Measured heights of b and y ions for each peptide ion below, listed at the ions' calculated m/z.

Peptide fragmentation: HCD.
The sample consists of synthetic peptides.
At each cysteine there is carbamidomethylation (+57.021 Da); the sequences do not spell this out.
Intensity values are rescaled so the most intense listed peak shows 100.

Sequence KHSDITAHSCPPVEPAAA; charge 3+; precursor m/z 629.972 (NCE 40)
161.09	65	y2
232.13	12	y3
266.16	29	b2
329.18	51	y4
353.19	7	b3
445.73	12	b8++
468.22	8	b4
489.24	7	b9++
569.26	100	b10++
581.30	13	b5
603.78	11	y12++
617.79	62	b11++
666.31	23	b12++
682.35	6	b6
715.85	31	b13++
753.39	14	b7
780.37	31	b14++
890.45	15	b8
977.48	7	b9
1137.51	26	b10

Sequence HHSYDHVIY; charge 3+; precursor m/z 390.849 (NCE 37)
138.07	3	b2++
182.08	38	y1
275.13	67	b2
295.17	2	y2
320.63	15	b5++
362.16	7	b3
389.16	23	b6++
525.22	4	b4
640.25	100	b5
777.31	15	b6

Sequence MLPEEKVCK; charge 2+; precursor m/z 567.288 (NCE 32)
147.11	8	y1
245.13	10	b2
307.14	6	y2
342.18	1	b3
396.70	1	y6++
406.21	5	y3
445.23	100	y7++
501.77	4	y8++
534.31	4	y4
663.35	13	y5
792.39	10	y6
889.44	41	y7
1002.53	1	y8

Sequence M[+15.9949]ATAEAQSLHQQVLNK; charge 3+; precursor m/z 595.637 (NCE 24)
147.11	4	y1
219.08	62	b2
261.16	10	y2
320.13	13	b3
374.24	6	y3
391.16	3	b4
433.75	6	y7++
473.31	2	y4
490.29	2	y8++
520.21	2	b5
528.74	1	b10++
533.80	11	y9++
591.24	1	b6
592.77	1	b11++
597.83	9	y10++
601.37	3	y5
633.35	35	y11++
656.80	3	b12++
697.87	34	y12++
706.34	2	b13++
719.30	1	b7
729.43	6	y6
733.39	65	y13++
783.92	100	y14++
806.33	1	b8
819.43	19	y15++
866.48	6	y7
979.57	1	y8
1066.60	3	y9
1194.66	1	y10
1265.70	1	y11

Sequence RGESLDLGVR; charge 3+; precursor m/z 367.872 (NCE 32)
175.12	96	y1
214.13	8	b2
222.65	3	y4++
274.19	9	y2
331.21	100	y3
343.17	29	b3
430.20	87	b4
444.29	54	y4
543.29	21	b5
559.32	46	y5
658.32	60	b6

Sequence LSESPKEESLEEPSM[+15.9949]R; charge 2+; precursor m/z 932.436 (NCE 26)
175.12	2	y1
417.20	1	b4
506.24	11	y4
635.28	6	y5
724.34	20	y12++
764.32	2	y6
767.86	10	y13++
771.39	2	b7
875.89	2	y15++
877.41	2	y7
900.43	100	b8
964.44	4	y8
1093.48	2	y9
1222.53	2	y10
1229.59	4	b11
1358.63	6	b12
1447.67	4	y12

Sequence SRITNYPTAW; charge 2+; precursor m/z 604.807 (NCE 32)
205.10	100	y1
244.14	4	b2
276.13	48	y2
286.66	1	b5++
357.22	3	b3
368.19	6	b6++
377.18	2	y3
416.72	3	b7++
467.24	3	b8++
474.23	26	y4
502.76	1	b9++
572.32	40	b5
637.30	4	y5
735.38	93	b6
751.34	1	y6
933.48	35	b8
1004.52	48	b9

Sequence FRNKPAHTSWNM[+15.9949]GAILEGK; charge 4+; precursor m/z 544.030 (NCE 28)
147.11	7	y1
204.13	33	y2
280.18	6	y5++
315.69	2	y6++
333.18	20	y3
409.21	4	b10+++
417.72	6	y8++
418.22	3	b3
426.24	9	b7++
446.26	61	y4
474.74	2	y9++
476.76	3	b8++
487.24	2	y13+++
496.24	45	b12+++
515.25	26	b13+++
520.28	9	b9++
538.92	9	b14+++
546.31	3	b4
559.34	100	y5
611.30	2	y11++
613.31	19	b10++
614.31	5	b16+++
630.38	20	y6
657.33	2	b17+++
661.82	10	y12++
670.34	100	b11++
676.34	13	b18+++
687.40	70	y7
730.35	6	y13++
743.85	4	b12++
772.36	31	b13++
807.88	20	b14++
834.44	6	y8
851.46	2	b7
864.43	5	b15++

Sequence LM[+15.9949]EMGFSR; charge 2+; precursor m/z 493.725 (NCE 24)
175.12	2	y1
261.13	28	b2
262.15	4	y2
299.14	1	y5++
363.67	1	y6++
390.17	16	b3
409.22	3	y3
437.18	27	y7++
466.24	25	y4
521.21	3	b4
578.23	1	b5
597.28	25	y5
725.30	1	b6
726.32	100	y6
812.33	1	b7
873.36	14	y7

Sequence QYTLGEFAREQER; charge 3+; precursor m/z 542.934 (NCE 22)
175.12	1	y1
292.13	5	b2
304.16	1	y2
359.19	1	y5++
393.18	1	b3
394.70	2	y6++
432.22	1	y3
468.24	10	y7++
506.26	1	b4
532.76	8	y8++
533.77	1	b9++
561.26	100	y4
561.27	100	y9++
563.28	1	b5
617.81	23	y10++
668.34	33	y11++
726.84	1	b12++
749.87	3	y12++

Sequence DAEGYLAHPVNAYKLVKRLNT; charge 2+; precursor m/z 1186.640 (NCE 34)
187.07	69	b2
316.11	41	b3
373.14	100	b4
503.29	20	y4
527.25	3	b10++
536.20	85	b5
631.39	25	y5
649.28	40	b6
660.39	4	y11++
720.32	26	b7
730.46	21	y6
758.45	22	y13++
826.98	7	y14++
843.54	23	y7
857.38	29	b8
954.43	4	b9
971.64	15	y8
1053.50	5	b10
1134.70	11	y9